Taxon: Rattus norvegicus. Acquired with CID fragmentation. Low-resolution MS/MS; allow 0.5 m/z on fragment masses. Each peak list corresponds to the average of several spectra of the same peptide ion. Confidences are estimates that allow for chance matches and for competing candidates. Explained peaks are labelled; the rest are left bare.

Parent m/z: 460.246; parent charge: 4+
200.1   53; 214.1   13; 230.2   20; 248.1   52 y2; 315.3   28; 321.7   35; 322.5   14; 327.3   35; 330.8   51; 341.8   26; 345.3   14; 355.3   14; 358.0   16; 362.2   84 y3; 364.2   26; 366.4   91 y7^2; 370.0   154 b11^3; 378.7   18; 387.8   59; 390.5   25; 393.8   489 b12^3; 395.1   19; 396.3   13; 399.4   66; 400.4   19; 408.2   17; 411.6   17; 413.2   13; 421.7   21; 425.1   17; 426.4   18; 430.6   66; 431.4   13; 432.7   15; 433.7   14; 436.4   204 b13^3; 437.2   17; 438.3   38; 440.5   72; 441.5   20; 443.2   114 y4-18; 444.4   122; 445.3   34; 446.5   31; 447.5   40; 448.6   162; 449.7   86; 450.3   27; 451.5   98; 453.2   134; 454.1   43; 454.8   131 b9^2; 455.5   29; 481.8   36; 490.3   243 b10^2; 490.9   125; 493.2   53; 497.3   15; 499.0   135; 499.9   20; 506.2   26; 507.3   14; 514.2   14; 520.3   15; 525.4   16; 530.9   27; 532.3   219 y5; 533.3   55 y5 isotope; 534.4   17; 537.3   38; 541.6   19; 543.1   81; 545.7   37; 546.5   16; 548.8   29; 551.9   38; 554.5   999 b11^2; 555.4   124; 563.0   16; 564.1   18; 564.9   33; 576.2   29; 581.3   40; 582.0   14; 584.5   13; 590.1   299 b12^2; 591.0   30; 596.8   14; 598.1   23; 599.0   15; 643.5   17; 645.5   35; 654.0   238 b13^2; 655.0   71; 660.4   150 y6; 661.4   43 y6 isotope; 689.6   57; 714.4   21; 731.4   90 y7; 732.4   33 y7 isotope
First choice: RRPGGPTGEAQAQAVNTK - 0.99
Theoretical neutral mass: 1836.9555 Da | Intensity explained: 55% | Order taken from the database: R1-E9, A14-V15, T17-K18